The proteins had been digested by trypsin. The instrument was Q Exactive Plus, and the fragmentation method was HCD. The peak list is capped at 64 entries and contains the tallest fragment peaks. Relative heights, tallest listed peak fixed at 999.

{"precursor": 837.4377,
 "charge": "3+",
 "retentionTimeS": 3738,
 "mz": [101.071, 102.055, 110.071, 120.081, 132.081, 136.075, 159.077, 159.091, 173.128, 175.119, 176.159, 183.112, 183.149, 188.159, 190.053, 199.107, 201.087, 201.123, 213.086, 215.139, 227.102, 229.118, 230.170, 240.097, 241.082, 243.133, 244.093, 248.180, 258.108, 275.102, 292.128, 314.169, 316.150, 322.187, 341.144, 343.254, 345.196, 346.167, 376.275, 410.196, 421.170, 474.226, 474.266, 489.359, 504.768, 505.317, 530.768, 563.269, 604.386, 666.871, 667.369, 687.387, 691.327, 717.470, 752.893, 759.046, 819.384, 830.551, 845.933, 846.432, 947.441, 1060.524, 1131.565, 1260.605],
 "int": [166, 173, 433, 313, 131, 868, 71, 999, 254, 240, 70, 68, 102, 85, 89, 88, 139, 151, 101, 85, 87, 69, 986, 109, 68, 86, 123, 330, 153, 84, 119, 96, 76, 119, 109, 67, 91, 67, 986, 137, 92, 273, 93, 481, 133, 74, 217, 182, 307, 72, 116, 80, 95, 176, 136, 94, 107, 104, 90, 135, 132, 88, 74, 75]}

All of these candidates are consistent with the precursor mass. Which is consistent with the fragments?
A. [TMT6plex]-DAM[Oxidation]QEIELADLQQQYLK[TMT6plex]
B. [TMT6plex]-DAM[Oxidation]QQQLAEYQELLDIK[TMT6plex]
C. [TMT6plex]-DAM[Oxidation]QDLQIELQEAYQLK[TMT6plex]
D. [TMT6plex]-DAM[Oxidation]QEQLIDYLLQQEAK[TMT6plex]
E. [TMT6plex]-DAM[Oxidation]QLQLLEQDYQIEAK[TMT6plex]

B, peptide [TMT6plex]-DAM[Oxidation]QQQLAEYQELLDIK[TMT6plex]. b and y ions matched in the spectrum: 5 for A, 13 for B, 5 for C, 4 for D and 4 for E.

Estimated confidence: 0.99
Labelled peaks: imm Q 101.07 | imm E 102.06 | imm Y 136.08 | tag ion 230.17 | internal LAE 314.17 | b1 345.20 | y1 376.28 | internal EYQ 421.17 | y2 489.36 | b3 563.27 | y3 604.39 | b4 691.33 | y4 717.47 | b5 819.38 | y5 830.55 | b6 947.44 | b7 1060.52 | b8 1131.57 | b9 1260.61